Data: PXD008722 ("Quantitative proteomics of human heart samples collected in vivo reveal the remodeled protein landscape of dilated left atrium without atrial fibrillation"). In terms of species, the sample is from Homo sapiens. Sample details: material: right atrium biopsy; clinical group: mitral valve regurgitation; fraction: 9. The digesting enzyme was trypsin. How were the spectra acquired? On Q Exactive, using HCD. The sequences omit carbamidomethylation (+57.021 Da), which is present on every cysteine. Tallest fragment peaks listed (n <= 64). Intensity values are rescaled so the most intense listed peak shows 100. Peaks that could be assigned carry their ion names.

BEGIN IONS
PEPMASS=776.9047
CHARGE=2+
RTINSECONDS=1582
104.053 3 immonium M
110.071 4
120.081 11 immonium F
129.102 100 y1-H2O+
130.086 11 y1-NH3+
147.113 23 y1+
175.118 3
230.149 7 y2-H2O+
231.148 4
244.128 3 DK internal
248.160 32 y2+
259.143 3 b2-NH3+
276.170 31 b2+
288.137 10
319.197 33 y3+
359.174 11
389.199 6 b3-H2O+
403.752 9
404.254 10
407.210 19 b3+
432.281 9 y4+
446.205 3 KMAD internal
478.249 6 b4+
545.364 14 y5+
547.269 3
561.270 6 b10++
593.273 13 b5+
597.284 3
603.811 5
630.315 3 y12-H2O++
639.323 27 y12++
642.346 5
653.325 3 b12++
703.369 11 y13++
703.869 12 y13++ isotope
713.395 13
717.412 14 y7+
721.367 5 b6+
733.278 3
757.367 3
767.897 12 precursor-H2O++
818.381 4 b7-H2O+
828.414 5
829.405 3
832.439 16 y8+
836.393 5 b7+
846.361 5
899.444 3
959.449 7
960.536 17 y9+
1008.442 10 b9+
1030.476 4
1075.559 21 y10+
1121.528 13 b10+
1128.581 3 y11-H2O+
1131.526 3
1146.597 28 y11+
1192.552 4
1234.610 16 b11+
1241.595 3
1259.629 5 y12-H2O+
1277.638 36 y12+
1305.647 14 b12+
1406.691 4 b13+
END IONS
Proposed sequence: FKMADKDGDLIATK
ID confidence: 99%
Formula: C68H113N17O22S | Calculated monoisotopic mass: 1551.7967 Da | Explained intensity: 83% | Protein: Calumenin (CALU, O43852) | Position in protein: 160-173 | Taxon: Homo sapiens | Measured neutral mass: 1551.795 Da